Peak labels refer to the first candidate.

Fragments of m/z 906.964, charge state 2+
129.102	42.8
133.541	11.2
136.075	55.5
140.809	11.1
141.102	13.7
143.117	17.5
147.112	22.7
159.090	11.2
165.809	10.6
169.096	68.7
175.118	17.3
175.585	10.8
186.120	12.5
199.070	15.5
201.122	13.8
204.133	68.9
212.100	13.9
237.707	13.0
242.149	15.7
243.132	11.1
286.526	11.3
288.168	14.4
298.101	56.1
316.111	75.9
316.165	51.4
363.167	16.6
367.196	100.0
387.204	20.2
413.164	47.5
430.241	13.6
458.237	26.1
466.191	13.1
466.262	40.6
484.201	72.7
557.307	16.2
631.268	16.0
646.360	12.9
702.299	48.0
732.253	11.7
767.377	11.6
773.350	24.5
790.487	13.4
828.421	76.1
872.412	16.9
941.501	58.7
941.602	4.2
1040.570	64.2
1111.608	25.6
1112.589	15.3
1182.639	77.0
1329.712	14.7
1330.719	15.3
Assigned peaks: 129.10 y1-H2O, 136.08 imm. Y, 141.10 internal PA-CO, 147.11 y1, 169.10 internal PA, 186.12 y2-H2O, 201.12 internal LS, 204.13 y2, 242.15 internal AAV, 298.10 b3-H2O, 316.11 b3, 316.17 internal PAF, 363.17 internal SQF, 367.20 y3, 413.16 b4, 458.24 internal PAFAA, 466.19 b5-H2O, 466.26 y4, 484.20 b5, 557.31 internal PAFAAV, 631.27 b6, 702.30 b7, 828.42 y7, 872.41 b9, 941.50 y8, 1040.57 y9, 1111.61 y10, 1182.64 y11, 1329.71 y12, 1330.72 y12 13C
Match: [Formyl]-ASEPAFAAVLSQFVYGK (90%)
Mods: formylation on the N-terminus
Elemental formula: C85H125N19O25
Intensity explained: 81%
Cleavages seen: 12 of 16
Protein's organism: Phaeodactylum tricornutum
Order taken from the database: A1-E3, S11-F13

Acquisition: Species of origin: Phaeodactylum tricornutum. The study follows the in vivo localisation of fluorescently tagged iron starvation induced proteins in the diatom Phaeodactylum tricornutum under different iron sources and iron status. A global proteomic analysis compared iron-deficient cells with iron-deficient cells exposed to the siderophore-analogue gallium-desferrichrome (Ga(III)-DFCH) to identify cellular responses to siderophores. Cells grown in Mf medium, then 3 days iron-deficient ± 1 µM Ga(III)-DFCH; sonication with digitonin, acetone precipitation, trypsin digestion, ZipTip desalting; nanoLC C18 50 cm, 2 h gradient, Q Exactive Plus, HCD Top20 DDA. Experimental condition: material: cells. Proteolysis was carried out with trypsin. The mass spectrometer used for acquisition was Q Exactive Plus.